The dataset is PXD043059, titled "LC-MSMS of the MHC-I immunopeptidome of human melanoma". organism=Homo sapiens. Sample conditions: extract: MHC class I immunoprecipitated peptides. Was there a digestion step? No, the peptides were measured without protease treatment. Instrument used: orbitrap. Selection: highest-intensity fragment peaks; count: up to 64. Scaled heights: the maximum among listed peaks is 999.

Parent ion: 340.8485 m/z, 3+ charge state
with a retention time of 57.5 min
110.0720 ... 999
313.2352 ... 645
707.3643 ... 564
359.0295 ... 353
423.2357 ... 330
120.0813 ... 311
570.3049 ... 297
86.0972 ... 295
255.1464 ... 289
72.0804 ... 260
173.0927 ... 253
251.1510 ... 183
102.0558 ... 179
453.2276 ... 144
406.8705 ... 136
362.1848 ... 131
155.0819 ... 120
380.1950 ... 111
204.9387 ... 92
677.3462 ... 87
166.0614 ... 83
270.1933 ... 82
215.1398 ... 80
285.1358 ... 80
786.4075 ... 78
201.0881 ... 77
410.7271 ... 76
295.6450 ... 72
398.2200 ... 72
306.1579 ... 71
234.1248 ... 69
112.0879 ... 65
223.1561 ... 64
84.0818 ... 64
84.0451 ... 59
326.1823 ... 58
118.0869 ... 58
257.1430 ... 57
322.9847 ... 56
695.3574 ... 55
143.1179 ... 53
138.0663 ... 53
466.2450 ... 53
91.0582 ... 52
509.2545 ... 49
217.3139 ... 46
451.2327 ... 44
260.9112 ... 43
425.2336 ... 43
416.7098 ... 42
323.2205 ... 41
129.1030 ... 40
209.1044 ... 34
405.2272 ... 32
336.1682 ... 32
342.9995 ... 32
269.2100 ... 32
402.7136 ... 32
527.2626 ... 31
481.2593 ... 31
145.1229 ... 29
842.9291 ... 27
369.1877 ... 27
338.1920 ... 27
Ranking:
- AELHFPAHV 99%
Modifications: none
Formula: C48H69N13O12
Theoretical neutral mass: 1019.5189 Da
Cleavages seen: 7 of 8
From protein: Serine/threonine-protein kinase pim-2 (PIM2, Q9P1W9)
Order taken from the database: A1-E2
What each peak is:
110.0720 ... 999 (H immonium)
313.2352 ... 645 (?)
707.3643 ... 564 (y6)
359.0295 ... 353 (?)
423.2357 ... 330 (y4)
120.0813 ... 311 (F immonium)
570.3049 ... 297 (y5)
86.0972 ... 295 (L/I immonium)
255.1464 ... 289 (y2)
72.0804 ... 260 (V immonium)
173.0927 ... 253 (a2)
251.1510 ... 183 (internal LH)
102.0558 ... 179 (E immonium)
453.2276 ... 144 (internal HFPA)
406.8705 ... 136 (?)
362.1848 ... 131 (internal ELH-H2O)
155.0819 ... 120 (?)
380.1950 ... 111 (internal ELH)
204.9387 ... 92 (?)
677.3462 ... 87 (b6-H2O)
166.0614 ... 83 (?)
270.1933 ... 82 (?)
215.1398 ... 80 (?)
285.1358 ... 80 (internal HF)
786.4075 ... 78 (?)
201.0881 ... 77 (b2)
410.7271 ... 76 (y7 2+)
295.6450 ... 72 (?)
398.2200 ... 72 (internal LHF)
306.1579 ... 71 (internal PAH)
234.1248 ... 69 (?)
112.0879 ... 65 (?)
223.1561 ... 64 (internal LH-CO)
84.0818 ... 64 (?)
84.0451 ... 59 (E-H2O immonium)
326.1823 ... 58 (y3)
118.0869 ... 58 (y1)
257.1430 ... 57 (internal HF-CO)
322.9847 ... 56 (?)
695.3574 ... 55 (b6)
143.1179 ... 53 (?)
138.0663 ... 53 (?)
466.2450 ... 53 (y8-H2O 2+)
91.0582 ... 52 (?)
509.2545 ... 49 (?)
217.3139 ... 46 (?)
451.2327 ... 44 (b4)
260.9112 ... 43 (?)
425.2336 ... 43 (?)
416.7098 ... 42 (?)
323.2205 ... 41 (?)
129.1030 ... 40 (?)
209.1044 ... 34 (internal AH)
405.2272 ... 32 (y4-H2O)
336.1682 ... 32 (?)
342.9995 ... 32 (?)
269.2100 ... 32 (?)
402.7136 ... 32 (?)
527.2626 ... 31 (internal ELHF)
481.2593 ... 31 (?)
145.1229 ... 29 (?)
842.9291 ... 27 (?)
369.1877 ... 27 (?)
338.1920 ... 27 (?)